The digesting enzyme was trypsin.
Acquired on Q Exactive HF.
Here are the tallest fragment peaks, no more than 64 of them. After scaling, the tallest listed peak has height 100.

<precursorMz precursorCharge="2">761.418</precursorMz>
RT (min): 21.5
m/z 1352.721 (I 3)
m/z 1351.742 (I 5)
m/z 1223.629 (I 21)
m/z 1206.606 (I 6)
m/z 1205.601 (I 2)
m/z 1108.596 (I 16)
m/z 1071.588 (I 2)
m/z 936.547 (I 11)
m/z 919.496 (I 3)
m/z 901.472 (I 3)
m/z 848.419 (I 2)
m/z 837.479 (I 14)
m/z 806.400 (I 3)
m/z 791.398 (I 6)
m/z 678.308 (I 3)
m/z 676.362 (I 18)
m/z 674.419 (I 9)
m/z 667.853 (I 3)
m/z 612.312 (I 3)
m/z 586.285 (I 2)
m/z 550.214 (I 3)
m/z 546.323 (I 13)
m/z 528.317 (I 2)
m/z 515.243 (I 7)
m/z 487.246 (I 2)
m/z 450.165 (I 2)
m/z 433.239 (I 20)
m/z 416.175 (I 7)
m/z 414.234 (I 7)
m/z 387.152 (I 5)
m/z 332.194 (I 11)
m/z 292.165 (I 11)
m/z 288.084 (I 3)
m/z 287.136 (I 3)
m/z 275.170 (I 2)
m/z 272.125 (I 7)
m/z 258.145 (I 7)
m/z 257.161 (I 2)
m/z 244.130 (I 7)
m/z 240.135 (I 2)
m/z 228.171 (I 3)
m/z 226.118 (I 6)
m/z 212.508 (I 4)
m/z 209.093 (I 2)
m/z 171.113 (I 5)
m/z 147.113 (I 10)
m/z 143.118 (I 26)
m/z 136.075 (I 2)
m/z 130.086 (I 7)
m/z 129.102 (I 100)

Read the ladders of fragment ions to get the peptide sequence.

The 2+ precursor at m/z 761.418 corresponds to a neutral mass of 1520.821 Da.

For the y series, read from the C-terminus and start from water plus a proton (19.018):
y1 147.113: +128.095 = K
y2 275.170: +128.057 = Q
y3 332.194: +57.024 = G
y4 433.239: +101.045 = T
y5 546.323: +113.084 = L/I
y6 674.419: +128.096 = K
y7 837.479: +163.060 = Y
y8 936.547: +99.068 = V
y10 1108.596: +172.049 = a gap that may be D + G (this step gives no order)
y11 1223.629: +115.033 = D
y12 1351.742: +128.113 = K
Last y -> MH+ (whole peptide): 170.09 = a gap that may be A + V, or G + L/I (this step gives no order)

The b ladder begins at 1.007 (a proton) and is read from the N-terminus:
b2 171.113: +170.106 = a gap that may be A + V, or G + L/I (this step gives no order)
b4 414.234: +243.121 = a gap that may be D + K, or R + S (this step gives no order)
b6 586.285: +172.051 = a gap that may be D + G (this step gives no order)
b8 848.419: +262.134 = a gap that may be V + Y (this step gives no order)

Combined: [170.106]KD[172.051]VYKLTGQK. These steps give only the mass of each gap. Leu and Ile weigh the same, so both are written L.

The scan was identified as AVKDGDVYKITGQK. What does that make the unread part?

The gap of 170.106 is AV, calculated 170.106.
The gap of 172.051 is GD, calculated 172.048.
The whole peptide comes to 1520.820 Da, against 1520.821 measured.

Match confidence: almost certain, 99%
Peak labels:
m/z 129.102: y1-H2O
m/z 130.086: y1-NH3
m/z 136.075: imm. Y
m/z 143.118: a2
m/z 147.113: y1
m/z 171.113: b2
m/z 228.171: VK internal
m/z 244.130: KD internal
m/z 257.161: y2-H2O
m/z 258.145: y2-NH3
m/z 272.125: GDV internal
m/z 275.170: y2
m/z 287.136: TGQ internal
m/z 288.084: DGD internal
m/z 292.165: YK internal
m/z 332.194: y3
m/z 387.152: DGDV internal
m/z 414.234: b4
m/z 416.175: KDGD internal
m/z 433.239: y4
m/z 528.317: y5-H2O
m/z 546.323: y5
m/z 586.285: b6
m/z 612.312: y11++
m/z 667.853: y12-NH3++
m/z 674.419: y6
m/z 676.362: y12++
m/z 837.479: y7
m/z 848.419: b8
m/z 936.547: y8
m/z 1071.588: b10-H2O
m/z 1108.596: y10
m/z 1205.601: y11-H2O
m/z 1206.606: y11-NH3
m/z 1223.629: y11
m/z 1351.742: y12